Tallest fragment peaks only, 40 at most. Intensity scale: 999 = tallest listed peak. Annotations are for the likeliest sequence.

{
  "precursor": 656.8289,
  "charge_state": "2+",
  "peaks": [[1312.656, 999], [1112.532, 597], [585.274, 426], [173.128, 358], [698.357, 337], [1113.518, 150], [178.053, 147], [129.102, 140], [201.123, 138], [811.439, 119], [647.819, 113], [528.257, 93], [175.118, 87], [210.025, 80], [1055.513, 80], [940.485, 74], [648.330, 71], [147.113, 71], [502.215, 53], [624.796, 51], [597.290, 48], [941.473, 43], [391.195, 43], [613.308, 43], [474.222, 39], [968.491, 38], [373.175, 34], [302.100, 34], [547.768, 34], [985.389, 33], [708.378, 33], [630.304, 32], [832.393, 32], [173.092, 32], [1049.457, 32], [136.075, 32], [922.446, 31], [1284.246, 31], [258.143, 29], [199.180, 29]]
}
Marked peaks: a2 173.128, y1 175.118, b2 201.123, b3 258.143, int(GDE) 302.100, b4 373.175, y3 391.195, a5 474.222, b5 502.215, y4 528.257, y10-H2O²⁺ 547.768, y5 585.274, b6-H2O 597.290, y11²⁺ 613.308, parent-H2O²⁺ 647.819, y6 698.357, y7 811.439, y8 940.485, y9 1055.513, y10 1112.532, parent 1312.656
Peptide: SLGDELLGHTDR (almost certain, 99%)
Mods: none
Elemental formula: C54H89N17O21
Backbone bonds with an ion: 10 of 11
From protein: G patch domain-containing protein 4 (Gpatch4, Q3TFK5)
Species: Mus musculus
Neutral mass: 1311.643 Da

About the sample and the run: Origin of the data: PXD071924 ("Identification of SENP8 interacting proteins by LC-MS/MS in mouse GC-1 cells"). In terms of species, the sample is from Mus musculus. Experimental condition: strain: GC-1 spermatogonial cell line; material: cell lysate; extract: anti-Flag immunoprecipitation, in-gel digest. Proteolysis was carried out with trypsin. Spectra from Orbitrap Fusion Lumos. Processing: isotope clusters collapsed and converted to charge 1; other peaks left as measured.